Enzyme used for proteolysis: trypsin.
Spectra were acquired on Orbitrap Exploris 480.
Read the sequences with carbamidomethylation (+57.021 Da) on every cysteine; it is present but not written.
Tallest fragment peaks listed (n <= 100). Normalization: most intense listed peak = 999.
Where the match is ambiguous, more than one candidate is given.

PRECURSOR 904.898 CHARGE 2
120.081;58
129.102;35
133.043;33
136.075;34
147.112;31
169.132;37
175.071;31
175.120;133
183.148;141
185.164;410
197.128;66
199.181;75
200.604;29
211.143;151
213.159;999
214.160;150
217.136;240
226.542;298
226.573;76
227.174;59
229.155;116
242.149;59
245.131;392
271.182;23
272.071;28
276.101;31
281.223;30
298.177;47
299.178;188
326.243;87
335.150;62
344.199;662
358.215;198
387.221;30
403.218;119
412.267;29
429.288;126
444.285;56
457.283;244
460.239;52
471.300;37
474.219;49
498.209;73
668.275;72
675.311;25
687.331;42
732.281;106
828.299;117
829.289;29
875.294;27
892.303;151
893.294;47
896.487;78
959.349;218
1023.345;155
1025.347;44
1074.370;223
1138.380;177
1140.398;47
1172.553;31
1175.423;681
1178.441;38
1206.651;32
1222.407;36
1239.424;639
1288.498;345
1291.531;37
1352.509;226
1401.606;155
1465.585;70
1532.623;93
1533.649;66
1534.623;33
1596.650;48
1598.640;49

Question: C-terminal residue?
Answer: Arginine, written R.

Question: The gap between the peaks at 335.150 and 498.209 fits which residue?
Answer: The residue mass of tyrosine (Y) is 163.063, which matches the gap of 163.059.

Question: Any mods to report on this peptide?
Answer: Yes, the peptide bears oxidation on M11.

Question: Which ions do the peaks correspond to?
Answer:
y1+ +R	175.120
y2+ +C	335.150
y3+ +Y	498.209
y5+ +SM(+15.99)	732.281
y6+ +C	892.303
y7+ +M	1023.345
y8+ +D	1138.380
y9+ +T	1239.424
y10+ +I	1352.509
y11+ +L	1465.585
y12+ +M	1596.650
b2+ +VL	213.159
b3+ +M	344.199
b4+ +L	457.283
y6-NH3+	875.294
y7-CH4SO+	959.349
y9-CH4SO+	1175.423
y9-NH3+	1222.407
y12-CH4SO+	1532.623
a2+	185.164
a4+	429.288
internal LI-CO	199.181
internal LM-CO	217.136
internal LI	227.174
internal LM	245.131
internal LML	358.215
internal LMLI	471.300
C(cam) immonium	133.043
Y immonium	136.075

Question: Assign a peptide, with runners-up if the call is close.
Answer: VLMLITDMCSM(+15.99)YCR, confident, 99%